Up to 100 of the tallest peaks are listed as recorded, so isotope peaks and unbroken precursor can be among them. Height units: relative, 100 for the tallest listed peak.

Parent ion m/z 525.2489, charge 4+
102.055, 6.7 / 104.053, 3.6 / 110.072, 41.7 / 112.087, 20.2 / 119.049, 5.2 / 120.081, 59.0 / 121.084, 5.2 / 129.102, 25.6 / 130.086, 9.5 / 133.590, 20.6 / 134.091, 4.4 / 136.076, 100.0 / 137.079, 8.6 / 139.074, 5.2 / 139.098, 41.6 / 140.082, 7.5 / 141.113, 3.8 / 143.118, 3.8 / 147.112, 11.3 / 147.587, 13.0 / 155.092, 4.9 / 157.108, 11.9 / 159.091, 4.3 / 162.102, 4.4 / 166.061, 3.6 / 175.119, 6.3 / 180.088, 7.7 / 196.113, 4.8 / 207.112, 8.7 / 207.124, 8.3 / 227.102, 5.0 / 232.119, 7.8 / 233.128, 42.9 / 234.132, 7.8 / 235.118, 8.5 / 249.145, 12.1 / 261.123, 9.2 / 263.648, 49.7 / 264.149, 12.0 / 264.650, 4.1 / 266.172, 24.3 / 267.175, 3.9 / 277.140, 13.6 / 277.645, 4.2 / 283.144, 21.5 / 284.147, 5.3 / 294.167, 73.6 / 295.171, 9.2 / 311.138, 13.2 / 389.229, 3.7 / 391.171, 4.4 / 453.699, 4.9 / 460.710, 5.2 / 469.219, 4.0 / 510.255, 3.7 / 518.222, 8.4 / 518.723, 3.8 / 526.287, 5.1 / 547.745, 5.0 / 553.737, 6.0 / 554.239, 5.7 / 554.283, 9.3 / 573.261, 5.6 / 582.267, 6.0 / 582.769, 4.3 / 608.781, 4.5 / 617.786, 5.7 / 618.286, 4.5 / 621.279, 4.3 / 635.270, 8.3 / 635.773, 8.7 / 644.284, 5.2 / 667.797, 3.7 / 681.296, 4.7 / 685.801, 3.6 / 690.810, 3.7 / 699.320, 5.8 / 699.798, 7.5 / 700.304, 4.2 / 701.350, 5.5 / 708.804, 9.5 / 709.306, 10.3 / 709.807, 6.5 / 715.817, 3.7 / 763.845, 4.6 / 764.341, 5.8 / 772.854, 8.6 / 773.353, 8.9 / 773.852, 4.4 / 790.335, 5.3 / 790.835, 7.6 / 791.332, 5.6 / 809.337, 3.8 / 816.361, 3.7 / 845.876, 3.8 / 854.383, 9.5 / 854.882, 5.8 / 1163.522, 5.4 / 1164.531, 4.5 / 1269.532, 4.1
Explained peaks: 147.112 [y(1) +K], 469.219 [y(7)^2+], 1163.522 [y(9) +PE], 582.267 [y(9)^2+], 617.786 [y(10)^2+ +A], 699.320 [y(11)^2+ +Y], 772.854 [y(12)^2+ +F], 854.383 [y(13)^2+ +Y], 294.167 [b(2) +RH], 147.587 [b(2)^2+], 196.113 [b(3)^2+ +P], 554.283 [b(4) +Y], 701.350 [b(5) +F], 129.102 [y(1)-H2O], 130.086 [y(1)-NH3], 460.710 [y(7)-NH3^2+], 573.261 [y(9)-H2O^2+], 608.781 [y(10)-H2O^2+], 690.810 [y(11)-NH3^2+], 763.845 [y(12)-H2O^2+], 764.341 [y(12)-NH3^2+], 845.876 [y(13)-NH3^2+], 277.140 [b(2)-NH3], 139.074 [b(2)-NH3^2+], 266.172 [a(2)], 526.287 [a(4)], 207.124 [internal HP-CO], 227.102 [internal PE], 233.128 [internal PY-CO], 235.118 [internal HP], 261.123 [internal PY], 283.144 [internal YF-CO], 311.138 [internal YF], 102.055 [E immonium], 110.072 [H immonium], 112.087 [R-NH3 immonium], 120.081 [F immonium], 136.076 [Y immonium], 121.084 [F immonium isotope], 137.079 [Y immonium isotope], 234.132 [internal PY-CO isotope], 267.175 [a(2) isotope], 284.147 [internal YF-CO isotope], 295.171 [b(2) isotope], 582.769 [y(9)^2+ isotope], 618.286 [y(10)^2+ isotope], 773.353 [y(12)^2+ isotope], 773.852 [y(12)^2+ 2nd isotope], 854.882 [y(13)^2+ isotope], 1164.531 [y(9) isotope]
Hits:
- RHPYFYAPELLYYAEK and a calcium ion in place of two protons (+37.947 Da), position not fixed by the fragments: 0.90
Species: Rattus norvegicus | Precursor neutral mass: 2096.966 Da

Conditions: Material from Rattus norvegicus was analysed. Experimental condition: method: nanoLC-MS/MS, data-dependent acquisition, label-free. Enzyme used for proteolysis: trypsin.